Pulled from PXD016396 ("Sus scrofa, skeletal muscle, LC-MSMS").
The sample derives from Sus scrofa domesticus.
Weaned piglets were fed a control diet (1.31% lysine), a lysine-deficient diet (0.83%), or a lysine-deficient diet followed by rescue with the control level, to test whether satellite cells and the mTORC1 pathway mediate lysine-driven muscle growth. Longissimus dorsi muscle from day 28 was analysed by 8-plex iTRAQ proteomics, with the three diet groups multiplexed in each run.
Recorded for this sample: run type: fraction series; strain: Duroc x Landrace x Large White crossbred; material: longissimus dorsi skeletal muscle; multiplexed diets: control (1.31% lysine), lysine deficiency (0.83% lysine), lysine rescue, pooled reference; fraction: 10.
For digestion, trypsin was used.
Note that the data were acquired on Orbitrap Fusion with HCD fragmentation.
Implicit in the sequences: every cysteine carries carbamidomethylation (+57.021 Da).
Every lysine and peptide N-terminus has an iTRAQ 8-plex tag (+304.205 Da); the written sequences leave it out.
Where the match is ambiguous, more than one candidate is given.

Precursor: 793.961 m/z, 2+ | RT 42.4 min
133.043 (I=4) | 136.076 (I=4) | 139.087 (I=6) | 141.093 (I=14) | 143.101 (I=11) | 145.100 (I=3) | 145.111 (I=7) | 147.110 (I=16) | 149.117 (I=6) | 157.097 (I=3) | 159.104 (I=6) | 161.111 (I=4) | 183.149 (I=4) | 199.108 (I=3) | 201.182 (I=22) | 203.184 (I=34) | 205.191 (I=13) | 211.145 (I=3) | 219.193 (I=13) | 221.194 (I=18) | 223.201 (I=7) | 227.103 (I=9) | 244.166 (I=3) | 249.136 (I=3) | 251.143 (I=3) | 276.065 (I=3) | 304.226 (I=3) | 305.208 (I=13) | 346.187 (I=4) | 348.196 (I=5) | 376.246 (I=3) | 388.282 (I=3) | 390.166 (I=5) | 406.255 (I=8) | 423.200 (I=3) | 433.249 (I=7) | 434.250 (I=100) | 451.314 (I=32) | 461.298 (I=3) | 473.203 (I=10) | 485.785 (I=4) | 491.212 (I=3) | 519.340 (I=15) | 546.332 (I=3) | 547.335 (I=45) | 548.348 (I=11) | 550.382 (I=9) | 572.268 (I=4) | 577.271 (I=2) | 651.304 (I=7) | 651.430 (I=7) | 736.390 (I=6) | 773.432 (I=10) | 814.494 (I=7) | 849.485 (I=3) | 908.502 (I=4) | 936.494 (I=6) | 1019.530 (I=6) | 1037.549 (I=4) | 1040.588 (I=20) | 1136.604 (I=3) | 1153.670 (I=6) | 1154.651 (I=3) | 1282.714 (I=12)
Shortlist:
#1 ELPEYTVK, 0.99
PTMs: only the fixed ones
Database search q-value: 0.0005
Precursor neutral mass: 1585.907 Da
Residues the ladder does not order: P3-E4
Matched peaks: 451.314 y1+ +K | 550.382 y2+ +V | 651.430 y3+ +T | 814.494 y4+ +Y | 1040.588 y6+ +PE | 1153.670 y7+ +L | 434.250 b1+ +E | 547.335 b2+ +L | 773.432 b4+ +PE | 936.494 b5+ +Y | 1037.549 b6+ +T | 1136.604 b7+ +V | 1019.530 b6-H2O+ | 406.255 a1+ | 519.340 a2+ | 908.502 a5+ | 183.149 int LP-CO | 199.108 int PE-CO | 211.145 int LP | 227.103 int PE | 390.166 int PEY | 491.212 int PEYT | 136.076 Y immonium | 305.208 tag ion